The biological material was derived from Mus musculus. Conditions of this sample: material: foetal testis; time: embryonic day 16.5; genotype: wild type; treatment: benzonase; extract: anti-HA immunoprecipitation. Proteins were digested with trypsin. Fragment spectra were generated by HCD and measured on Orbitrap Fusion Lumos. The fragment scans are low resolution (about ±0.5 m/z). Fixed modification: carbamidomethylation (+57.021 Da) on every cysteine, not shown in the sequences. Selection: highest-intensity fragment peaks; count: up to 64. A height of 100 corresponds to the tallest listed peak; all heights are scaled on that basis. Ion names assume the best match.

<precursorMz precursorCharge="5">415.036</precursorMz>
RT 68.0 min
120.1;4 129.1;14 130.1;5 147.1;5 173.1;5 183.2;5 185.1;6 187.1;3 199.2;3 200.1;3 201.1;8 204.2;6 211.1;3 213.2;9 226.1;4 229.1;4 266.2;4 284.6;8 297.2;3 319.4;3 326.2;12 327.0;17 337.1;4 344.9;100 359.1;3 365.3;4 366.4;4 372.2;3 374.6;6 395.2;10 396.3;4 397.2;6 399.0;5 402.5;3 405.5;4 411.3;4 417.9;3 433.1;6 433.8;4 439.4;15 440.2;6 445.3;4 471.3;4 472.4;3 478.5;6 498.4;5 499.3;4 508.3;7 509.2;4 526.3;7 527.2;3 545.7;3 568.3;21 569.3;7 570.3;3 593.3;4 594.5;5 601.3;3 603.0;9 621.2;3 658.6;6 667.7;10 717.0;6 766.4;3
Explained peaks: y1 (147.1), y2 (204.2), y5 (471.3), y6 (568.3), y6²⁺ (284.6), y11²⁺ (603.0), y12²⁺ (667.7), y13²⁺ (717.0), b2 (211.1), b3 (326.2), b5 (526.3), y1-H2O (129.1), b5-H2O (508.3), a2 (183.2), b4 or y12-H2O³⁺ (439.4), y6 isotope (569.3)
Candidate: LPDLSLVENKEHKPGPIGK, 0.99
Intensity explained: 30% | Bonds covered: 10 of 18 | Protein: Protein PRRC2C (Prrc2c, Q3TLH4) | Residues: 2053-2071 | Organism: Mus musculus | Residues whose order the peaks leave open: L1-P2, L4-S5, N9-K13, G15-I17